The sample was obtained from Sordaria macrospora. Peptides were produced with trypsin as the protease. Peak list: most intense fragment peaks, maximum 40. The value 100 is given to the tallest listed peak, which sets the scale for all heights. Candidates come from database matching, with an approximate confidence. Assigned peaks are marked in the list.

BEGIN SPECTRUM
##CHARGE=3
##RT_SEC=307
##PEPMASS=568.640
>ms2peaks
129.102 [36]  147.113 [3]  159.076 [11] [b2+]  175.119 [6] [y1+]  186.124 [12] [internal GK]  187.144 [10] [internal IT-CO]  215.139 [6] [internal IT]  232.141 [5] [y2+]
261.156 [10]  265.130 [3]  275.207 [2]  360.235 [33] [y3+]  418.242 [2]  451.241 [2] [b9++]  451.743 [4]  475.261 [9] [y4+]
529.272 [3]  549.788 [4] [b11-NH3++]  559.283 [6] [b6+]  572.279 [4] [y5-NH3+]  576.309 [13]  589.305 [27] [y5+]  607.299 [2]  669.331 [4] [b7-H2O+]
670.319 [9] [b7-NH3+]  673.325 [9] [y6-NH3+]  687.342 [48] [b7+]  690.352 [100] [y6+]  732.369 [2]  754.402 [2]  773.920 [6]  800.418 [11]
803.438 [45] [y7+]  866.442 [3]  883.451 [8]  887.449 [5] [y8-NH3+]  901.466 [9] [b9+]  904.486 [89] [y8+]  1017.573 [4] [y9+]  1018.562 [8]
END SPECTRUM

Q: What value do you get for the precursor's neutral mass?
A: That works out to 1702.898 Da: (m/z − 1.00728) × 3.

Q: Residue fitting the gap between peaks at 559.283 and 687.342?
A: Gap: 128.059 | Match: glutamine (Q) | Residue mass: 128.059

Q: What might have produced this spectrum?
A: GTGKTNQITITNDKGR
Est. probability: 99%

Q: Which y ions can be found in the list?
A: y1, y2, y3, y4, y5, y6, y7, y8 and y9.